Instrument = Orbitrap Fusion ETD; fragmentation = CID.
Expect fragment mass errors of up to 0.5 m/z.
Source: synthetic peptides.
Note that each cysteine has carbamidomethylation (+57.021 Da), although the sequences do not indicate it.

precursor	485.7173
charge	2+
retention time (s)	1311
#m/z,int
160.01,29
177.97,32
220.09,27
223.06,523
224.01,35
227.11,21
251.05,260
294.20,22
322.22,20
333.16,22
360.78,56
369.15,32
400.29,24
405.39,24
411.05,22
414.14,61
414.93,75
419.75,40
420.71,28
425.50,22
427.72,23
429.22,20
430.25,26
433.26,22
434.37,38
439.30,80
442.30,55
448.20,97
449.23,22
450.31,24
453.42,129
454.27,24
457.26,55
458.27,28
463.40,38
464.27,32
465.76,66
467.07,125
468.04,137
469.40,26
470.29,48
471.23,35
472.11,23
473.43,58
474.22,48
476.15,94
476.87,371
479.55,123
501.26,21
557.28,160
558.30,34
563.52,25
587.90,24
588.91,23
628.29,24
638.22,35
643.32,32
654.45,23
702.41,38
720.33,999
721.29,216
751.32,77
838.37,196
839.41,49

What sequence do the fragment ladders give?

The precursor ion at m/z 485.7173 carries charge 2+, so its neutral mass is 969.420 Da.

y ions, from the C-terminus, starting at water plus a proton (19.018):
y 220.09: +201.07 = perhaps N + S (order unknown)
y 333.16: +113.07 = L/I
y 470.29: +137.13 = H
y 557.28: +86.99 = S
y 720.33: +163.05 = Y
The gap from the last y ion to the whole peptide (MH+) is 250.10, which corresponds to perhaps H + L/I, or S + Y (order unknown)

Start at 1.007 (a proton) and follow the b series from the N-terminus:
b2 251.05: +250.04 = perhaps H + L/I, or S + Y (order unknown)
b3 414.14: +163.09 = Y
b4 501.26: +87.12 = S
b5 638.22: +136.96 = H
b6 751.32: +113.10 = L/I
b7 838.37: +87.05 = S
What remains between the final b ion and the whole peptide (MH+, less water)? 114.05 = maybe N, or G + G

The steps fix {250.04}YSHLS{114.05}, where a mass stands for residues that they leave open. Mass does not tell L from I, so L stands for either.

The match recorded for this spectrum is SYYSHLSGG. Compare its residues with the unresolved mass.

250.04 Da is SY, whose residues add up to 250.095.
114.05 Da is GG, whose residues add up to 114.043.
Peptide mass: 969.419 Da (calculated).

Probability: 0.99
Peak annotations: 220.09 -> y3; 333.16 -> y4; 470.29 -> y5; 557.28 -> y6; 720.33 -> y7; 251.05 -> b2; 414.14 -> b3; 501.26 -> b4; 638.22 -> b5; 751.32 -> b6; 838.37 -> b7; 448.20 -> b8++; 702.41 -> y7-H2O; 223.06 -> a2; 476.87 -> parent-H2O++; 558.30 -> y6 iso1; 721.29 -> y7 iso1; 839.41 -> b7 iso1